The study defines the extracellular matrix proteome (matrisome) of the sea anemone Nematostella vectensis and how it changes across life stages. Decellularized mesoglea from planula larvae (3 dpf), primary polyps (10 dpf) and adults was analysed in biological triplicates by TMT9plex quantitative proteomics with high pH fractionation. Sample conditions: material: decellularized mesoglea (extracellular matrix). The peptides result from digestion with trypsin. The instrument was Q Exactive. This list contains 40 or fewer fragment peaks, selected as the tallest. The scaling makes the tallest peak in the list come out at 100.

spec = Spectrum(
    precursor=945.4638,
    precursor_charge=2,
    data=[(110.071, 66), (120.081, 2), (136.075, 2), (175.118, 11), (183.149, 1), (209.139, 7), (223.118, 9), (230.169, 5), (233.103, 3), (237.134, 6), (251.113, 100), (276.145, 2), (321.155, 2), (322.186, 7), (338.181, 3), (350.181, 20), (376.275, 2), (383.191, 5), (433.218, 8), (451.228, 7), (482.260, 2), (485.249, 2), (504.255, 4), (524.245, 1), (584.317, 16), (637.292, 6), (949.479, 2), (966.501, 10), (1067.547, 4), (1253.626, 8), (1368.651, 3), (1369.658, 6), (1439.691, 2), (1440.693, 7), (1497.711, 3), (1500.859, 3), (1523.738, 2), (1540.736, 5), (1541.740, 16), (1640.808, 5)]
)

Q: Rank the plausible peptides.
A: [+42.0106]-AHVTADWTPLGDVFYR
Assignment confidence: very high

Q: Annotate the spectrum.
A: 110.071 [imm H]; 120.081 [imm F]; 136.075 [imm Y]; 175.118 [y1]; 209.139 [internal-HV-CO]; 223.118 [a2]; 233.103 [b2-H2O]; 237.134 [internal-HV]; 251.113 [b2]; 321.155 [y2-NH3]; 322.186 [a3]; 338.181 [y2]; 350.181 [b3]; 383.191 [internal-PLGD]; 433.218 [b4-H2O]; 451.228 [b4]; 482.260 [internal-PLGDV]; 485.249 [y3]; 504.255 [b5-H2O]; 584.317 [y4]; 637.292 [b6]; 949.479 [y8-NH3]; 966.501 [y8]; 1067.547 [y9]; 1253.626 [y10]; 1368.651 [y11]; 1439.691 [y12]; 1540.736 [y13]

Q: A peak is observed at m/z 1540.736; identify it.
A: The signal at m/z 1540.736 corresponds to y13, namely the last 13 residues (TADWTPLGDVFYR), charge 1+.

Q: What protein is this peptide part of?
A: Vacuolar protein sorting-associated protein 16 homolog (NEMVEDRAFT_v1g228040, A7RHU4), residues 2 to 17.

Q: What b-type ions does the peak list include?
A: b2, b3, b4 and b6.

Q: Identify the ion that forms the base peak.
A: The ion observed at m/z 251.113 is b2. It represents the first 2 residues (AH), charge 1+.